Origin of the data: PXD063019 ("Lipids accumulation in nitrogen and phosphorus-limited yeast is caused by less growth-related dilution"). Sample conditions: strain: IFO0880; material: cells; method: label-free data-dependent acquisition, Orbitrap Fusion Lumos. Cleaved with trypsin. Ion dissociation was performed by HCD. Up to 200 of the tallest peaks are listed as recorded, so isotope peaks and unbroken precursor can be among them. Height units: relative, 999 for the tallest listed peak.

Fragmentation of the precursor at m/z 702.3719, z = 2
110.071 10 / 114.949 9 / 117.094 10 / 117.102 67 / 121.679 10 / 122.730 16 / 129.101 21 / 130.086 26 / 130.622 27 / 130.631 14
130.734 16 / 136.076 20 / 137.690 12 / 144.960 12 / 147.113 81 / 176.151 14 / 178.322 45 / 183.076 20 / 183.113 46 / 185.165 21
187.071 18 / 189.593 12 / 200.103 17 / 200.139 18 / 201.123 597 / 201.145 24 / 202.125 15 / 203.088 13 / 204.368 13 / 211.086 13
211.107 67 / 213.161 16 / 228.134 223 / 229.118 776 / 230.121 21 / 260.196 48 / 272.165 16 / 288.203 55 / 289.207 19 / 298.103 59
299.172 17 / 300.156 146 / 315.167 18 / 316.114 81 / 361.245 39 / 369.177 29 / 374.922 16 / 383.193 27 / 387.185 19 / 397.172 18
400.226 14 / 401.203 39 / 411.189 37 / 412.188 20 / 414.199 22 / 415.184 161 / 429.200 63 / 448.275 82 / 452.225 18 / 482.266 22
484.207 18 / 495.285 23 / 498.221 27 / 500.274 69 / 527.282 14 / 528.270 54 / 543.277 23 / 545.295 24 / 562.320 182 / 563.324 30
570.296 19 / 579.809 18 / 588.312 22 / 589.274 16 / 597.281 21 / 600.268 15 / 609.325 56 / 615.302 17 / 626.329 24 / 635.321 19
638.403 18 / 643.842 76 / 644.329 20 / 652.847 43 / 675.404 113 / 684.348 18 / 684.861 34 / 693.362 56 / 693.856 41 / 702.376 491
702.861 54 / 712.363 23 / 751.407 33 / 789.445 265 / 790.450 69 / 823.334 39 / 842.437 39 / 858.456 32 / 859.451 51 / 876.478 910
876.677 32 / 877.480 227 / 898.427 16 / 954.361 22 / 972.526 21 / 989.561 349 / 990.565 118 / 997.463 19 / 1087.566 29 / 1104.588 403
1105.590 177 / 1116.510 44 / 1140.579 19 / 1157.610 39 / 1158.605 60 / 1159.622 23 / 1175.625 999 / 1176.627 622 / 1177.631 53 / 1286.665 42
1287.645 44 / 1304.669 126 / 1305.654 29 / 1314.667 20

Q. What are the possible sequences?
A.
* VQ(deam)ADLSNLNSTLK (firm)

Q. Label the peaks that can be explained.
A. y11 at 1175.63; y8 at 876.48; b2 at 229.12; y11 13C at 1176.63; a2 at 201.12; precursor 2+ at 702.38; y10 at 1104.59; y9 at 989.56; y7 at 789.45; y8 13C at 877.48; internal-NL at 228.13; y5 at 562.32; y10 13C at 1105.59; b4 at 415.18; b3 at 300.16; y12 at 1304.67; y9 13C at 990.57; y6 at 675.40; y4 at 448.28; y1 at 147.11; internal-Q(deam)AD at 316.11; a5 at 500.27; y7 13C at 790.45; b2-H2O at 211.11; internal-Q(deam)ADL at 429.20; y11-NH3 at 1158.61; precursor-H2O 2+ at 693.36; b5 at 528.27; y11 13C2 at 1177.63; y8-NH3 at 859.45; y2 at 260.20; y12-NH3 at 1287.65; y12-H2O at 1286.67; y11-H2O at 1157.61; y3 at 361.25; y5 13C at 563.32; y10-NH3 at 1087.57; y1-NH3 at 130.09; y5-NH3 at 545.30; y9 2+ at 495.29; y11 2+ at 588.31; y1-H2O at 129.10; y9-NH3 at 972.53; b6-H2O at 597.28; b2 13C at 230.12; y12-NH3 2+ at 644.33; a4 at 387.19; b4-H2O at 397.17; internal-NL-CO at 200.14; internal-LSN at 315.17; internal-AD at 187.07; y11-NH3 2+ at 579.81; b6 at 615.30; a3 at 272.17; a2 13C at 202.13

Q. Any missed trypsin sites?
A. No missed cleavages.

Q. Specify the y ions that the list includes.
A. y1, y2, y3, y4, y5, y6, y7, y8, y9, y10, y11 and y12.

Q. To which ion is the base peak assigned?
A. The peak at m/z 1175.625 is assigned to y11, which represents the last 11 residues (ADLSNLNSTLK), charge 1+.